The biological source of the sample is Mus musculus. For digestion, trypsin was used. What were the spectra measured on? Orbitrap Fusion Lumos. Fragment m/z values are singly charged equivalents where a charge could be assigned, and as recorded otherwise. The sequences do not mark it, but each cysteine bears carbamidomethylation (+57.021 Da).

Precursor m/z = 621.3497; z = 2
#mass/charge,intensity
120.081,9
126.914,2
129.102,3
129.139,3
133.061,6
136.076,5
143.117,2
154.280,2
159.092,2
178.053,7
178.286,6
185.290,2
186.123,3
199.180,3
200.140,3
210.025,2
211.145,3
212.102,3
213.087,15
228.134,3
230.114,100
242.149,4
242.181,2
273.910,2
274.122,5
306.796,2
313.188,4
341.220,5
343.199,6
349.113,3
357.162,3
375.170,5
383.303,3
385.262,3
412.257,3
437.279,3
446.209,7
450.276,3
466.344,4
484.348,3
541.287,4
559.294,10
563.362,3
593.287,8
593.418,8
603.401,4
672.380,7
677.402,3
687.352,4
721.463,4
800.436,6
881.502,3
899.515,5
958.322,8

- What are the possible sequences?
  LCTLALQVLPN
Conf.: 0.99

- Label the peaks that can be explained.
  230.114 y2, 213.087 y2-NH3, 559.294 b5, 672.380 b6, 446.209 int CTLA, 133.061 y1, 343.199 y3, 800.436 b7, 375.170 b3, 899.515 b8, 274.122 b2, 341.220 int LQV, 541.287 b5-H2O, 242.149 int LQ, 313.188 int ALQ, 357.162 b3-H2O, 881.502 b8-H2O, 200.140 int QV-CO, 228.134 int QV, 412.257 int ALQV, 212.102 y2-H2O, 211.145 int LP